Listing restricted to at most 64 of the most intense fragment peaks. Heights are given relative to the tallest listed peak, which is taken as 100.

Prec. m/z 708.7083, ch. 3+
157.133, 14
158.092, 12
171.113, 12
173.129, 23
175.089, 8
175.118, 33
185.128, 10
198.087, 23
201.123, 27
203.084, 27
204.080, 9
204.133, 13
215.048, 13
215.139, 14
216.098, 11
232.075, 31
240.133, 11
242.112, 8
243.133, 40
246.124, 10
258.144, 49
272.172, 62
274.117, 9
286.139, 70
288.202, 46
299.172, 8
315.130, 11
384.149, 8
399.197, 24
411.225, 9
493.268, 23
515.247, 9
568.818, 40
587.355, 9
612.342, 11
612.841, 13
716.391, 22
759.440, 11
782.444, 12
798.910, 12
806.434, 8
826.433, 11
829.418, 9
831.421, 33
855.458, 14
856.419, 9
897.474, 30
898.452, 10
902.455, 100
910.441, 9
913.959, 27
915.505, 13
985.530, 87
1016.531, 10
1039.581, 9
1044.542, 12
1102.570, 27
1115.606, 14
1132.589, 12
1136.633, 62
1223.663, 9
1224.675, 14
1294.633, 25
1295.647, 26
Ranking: {"AC(cam)QSVLEISPGSLGAHSLLGK": "45%", "AC(cam)QSVLELSPGSLGAHSLLGK": "45%"}
Observed mass: 2123.103 Da
Annotation for the leading candidate:
* 204.080 = a2+
* 204.133 = y2+
* 232.075 = b2+
* 568.818 = y12++
* 612.342 = y13++
* 612.841 = y13++ 13C
* 782.444 = y8+
* 1039.581 = y11+
* 1136.633 = y12+
* 1223.663 = y13+
* 1224.675 = y13+ 13C
Probably mixed in: GLSLFANLTVHDK, 2+, precursor 707.89. Ions: b2+ 171.113, b3+ 258.144, y3+ 399.197, y7+ 826.433, y8+ 897.474, y9+ 1044.542

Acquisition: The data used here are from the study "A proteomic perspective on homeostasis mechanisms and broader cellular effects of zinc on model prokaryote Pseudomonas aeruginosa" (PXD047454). The sample under study is from Pseudomonas aeruginosa PAO1. Recorded for this sample: material: cells; medium: M9 minimal medium; time: 16 h (mid-log phase). The digestion used trypsin. The instrument used was Q Exactive.